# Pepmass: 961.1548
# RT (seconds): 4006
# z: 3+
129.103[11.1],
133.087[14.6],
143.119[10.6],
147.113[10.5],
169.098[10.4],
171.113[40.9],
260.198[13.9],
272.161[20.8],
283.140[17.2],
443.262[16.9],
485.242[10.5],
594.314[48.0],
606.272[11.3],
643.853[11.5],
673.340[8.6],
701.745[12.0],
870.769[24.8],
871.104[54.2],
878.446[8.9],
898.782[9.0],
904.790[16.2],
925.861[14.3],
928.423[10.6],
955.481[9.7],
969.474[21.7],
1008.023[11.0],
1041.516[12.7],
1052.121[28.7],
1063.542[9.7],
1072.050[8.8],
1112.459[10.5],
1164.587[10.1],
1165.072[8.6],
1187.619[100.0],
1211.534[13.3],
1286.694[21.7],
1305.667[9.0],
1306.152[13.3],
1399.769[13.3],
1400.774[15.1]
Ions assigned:
129.103 y1-H2O
143.119 a2
147.113 y1
169.098 internal-PA
171.113 b2
260.198 y2
272.161 b3
283.140 internal-PAN
594.314 y10 2+
643.853 y11 2+
870.769 y23 3+
871.104 y23 3+ iso1
955.481 precursor-NH3 3+
1164.587 y20 2+
1187.619 y10
1286.694 y11
1305.667 y23 2+
1399.769 y12
1400.774 y12 iso1
Top candidate: VATPANWQDGDEVVIVPSLKDEEEIK (high)
Modifications: none
Explained intensity: 63%
Backbone bonds with an ion: 8 of 25
Neutral mass: 2880.443 Da

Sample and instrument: Proteins were proteolysed with trypsin. Instrument and fragmentation method: Q Exactive, HCD.